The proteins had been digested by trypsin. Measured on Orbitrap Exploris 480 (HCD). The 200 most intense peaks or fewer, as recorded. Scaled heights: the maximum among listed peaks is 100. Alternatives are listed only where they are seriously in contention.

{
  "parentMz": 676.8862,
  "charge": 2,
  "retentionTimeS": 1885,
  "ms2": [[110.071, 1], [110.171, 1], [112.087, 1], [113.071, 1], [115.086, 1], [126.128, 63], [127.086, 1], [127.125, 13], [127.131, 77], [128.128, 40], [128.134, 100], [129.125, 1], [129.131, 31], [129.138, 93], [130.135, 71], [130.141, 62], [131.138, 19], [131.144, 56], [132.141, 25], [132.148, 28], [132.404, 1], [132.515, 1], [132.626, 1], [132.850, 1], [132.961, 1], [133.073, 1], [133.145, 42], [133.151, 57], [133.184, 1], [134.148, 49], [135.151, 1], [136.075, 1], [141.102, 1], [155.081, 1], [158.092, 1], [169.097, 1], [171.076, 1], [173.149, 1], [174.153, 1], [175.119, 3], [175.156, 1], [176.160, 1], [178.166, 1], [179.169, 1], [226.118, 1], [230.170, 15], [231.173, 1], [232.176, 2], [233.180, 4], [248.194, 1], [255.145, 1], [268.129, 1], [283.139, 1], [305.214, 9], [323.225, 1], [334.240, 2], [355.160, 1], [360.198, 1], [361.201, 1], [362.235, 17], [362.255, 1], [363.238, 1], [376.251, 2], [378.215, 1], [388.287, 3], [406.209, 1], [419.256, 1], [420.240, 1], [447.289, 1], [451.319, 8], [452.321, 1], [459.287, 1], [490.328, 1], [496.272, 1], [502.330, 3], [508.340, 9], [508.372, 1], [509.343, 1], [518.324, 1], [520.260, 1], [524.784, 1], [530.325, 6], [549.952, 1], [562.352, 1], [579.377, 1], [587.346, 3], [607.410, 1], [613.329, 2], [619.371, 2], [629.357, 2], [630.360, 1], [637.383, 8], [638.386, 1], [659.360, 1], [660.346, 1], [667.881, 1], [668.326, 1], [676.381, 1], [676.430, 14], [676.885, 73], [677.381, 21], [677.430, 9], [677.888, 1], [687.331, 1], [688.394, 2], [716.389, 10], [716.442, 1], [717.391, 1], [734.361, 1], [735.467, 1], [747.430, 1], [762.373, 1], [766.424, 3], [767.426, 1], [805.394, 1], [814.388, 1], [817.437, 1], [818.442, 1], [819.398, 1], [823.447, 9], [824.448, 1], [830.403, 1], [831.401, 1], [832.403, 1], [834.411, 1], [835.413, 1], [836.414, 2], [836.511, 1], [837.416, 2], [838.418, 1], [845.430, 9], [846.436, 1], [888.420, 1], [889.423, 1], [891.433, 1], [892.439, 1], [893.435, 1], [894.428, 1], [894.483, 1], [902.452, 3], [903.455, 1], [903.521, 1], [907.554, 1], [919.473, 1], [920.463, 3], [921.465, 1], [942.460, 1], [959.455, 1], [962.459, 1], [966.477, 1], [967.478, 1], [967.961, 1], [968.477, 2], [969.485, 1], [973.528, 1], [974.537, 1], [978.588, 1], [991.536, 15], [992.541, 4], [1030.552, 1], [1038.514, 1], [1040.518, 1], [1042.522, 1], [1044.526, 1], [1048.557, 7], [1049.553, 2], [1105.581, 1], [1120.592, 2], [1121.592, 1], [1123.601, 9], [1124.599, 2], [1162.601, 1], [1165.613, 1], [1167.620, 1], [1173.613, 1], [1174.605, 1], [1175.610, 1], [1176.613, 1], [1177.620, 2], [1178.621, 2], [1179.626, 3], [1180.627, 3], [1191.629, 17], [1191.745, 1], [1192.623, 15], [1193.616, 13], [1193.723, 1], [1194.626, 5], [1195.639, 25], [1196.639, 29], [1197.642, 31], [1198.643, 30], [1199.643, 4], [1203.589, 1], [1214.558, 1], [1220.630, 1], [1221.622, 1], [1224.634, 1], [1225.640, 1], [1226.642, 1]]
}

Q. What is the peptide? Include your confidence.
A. (+304.21)-GPAGEEGK(+304.21)
How sure: near certain, 99%
Close rivals: nothing close

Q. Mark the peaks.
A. 126.128 tag reporter | 127.125 tag reporter | 127.131 tag reporter | 128.128 tag reporter | 128.134 tag reporter | 129.125 tag reporter | 129.131 tag reporter | 129.138 tag reporter | 130.135 tag reporter | 130.141 tag reporter | 131.138 tag reporter | 131.144 tag reporter | 132.141 tag reporter | 132.148 tag reporter | 133.145 tag reporter | 133.151 tag reporter | 134.148 tag reporter | 135.151 tag reporter | 226.118 internal PAG | 305.214 whole tag | 334.240 a1 | 355.160 internal PAGE | 362.235 b1 | 363.238 b1 isotope | 451.319 y1 | 452.321 y1 isotope | 459.287 b2 | 490.328 y2-H2O | 496.272 y7++ | 502.330 a3 | 508.340 y2 | 509.343 y2 isotope | 530.325 b3 | 587.346 b4 | 619.371 y3-H2O | 637.383 y3 | 638.386 y3 isotope | 667.881 precursor-H2O++ | 676.885 precursor++ | 677.381 precursor++ isotope | 677.888 precursor++ 2nd isotope | 688.394 a5 | 716.389 b5 | 717.391 b5 isotope | 766.424 y4 | 767.426 y4 isotope | 817.437 a6 | 818.442 a6 isotope | 823.447 y5 | 824.448 y5 isotope | 845.430 b6 | 846.436 b6 isotope | 894.483 y6 | 902.452 b7 | 903.455 b7 isotope | 973.528 y7-H2O | 974.537 y7-H2O isotope | 991.536 y7 | 992.541 y7 isotope

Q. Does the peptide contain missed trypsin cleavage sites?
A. None present.